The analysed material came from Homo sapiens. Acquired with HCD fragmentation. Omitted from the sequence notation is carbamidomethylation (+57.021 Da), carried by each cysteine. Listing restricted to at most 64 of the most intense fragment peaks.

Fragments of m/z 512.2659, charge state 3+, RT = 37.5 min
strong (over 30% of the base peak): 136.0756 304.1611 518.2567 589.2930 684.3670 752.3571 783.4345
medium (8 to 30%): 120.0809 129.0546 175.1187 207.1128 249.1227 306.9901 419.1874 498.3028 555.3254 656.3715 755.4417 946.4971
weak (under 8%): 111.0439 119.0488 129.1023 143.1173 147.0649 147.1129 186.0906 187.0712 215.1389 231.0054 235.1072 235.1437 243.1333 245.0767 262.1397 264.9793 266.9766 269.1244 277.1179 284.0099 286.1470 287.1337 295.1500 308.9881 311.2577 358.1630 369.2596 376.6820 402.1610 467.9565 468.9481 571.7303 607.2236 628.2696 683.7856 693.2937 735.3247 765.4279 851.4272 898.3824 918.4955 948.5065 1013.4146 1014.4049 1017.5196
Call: RLVEGEVYAVDER
Certainty: 99%
Molecular formula: C66H107N19O23
Calculated mass: 1533.7787 Da
Mass error: -1.9 ppm
Matched intensity: 79%
From protein: Gamma-glutamylaminecyclotransferase (GGACT, Q9BVM4)
Location: 61-73
Species: Homo sapiens
Stretches of unproven order: R1-V3
Annotation: 175.1187: y1, 304.1611: y2, 419.1874: y3, 518.2567: y4, 589.2930: y5, 295.1500: y5++, 752.3571: y6, 376.6820: y6++, 851.4272: y7, 369.2596: b3, 498.3028: b4, 555.3254: b5, 684.3670: b6, 783.4345: b7, 946.4971: b8, 286.1470: y2-H2O, 287.1337: y2-NH3, 402.1610: y3-NH3, 735.3247: y6-NH3, 765.4279: b7-H2O, 656.3715: a6, 755.4417: a7, 187.0712: internal EG, 207.1128: internal YA-CO, 235.1072: internal YA, 245.0767: internal DE, 136.0756: immonium Y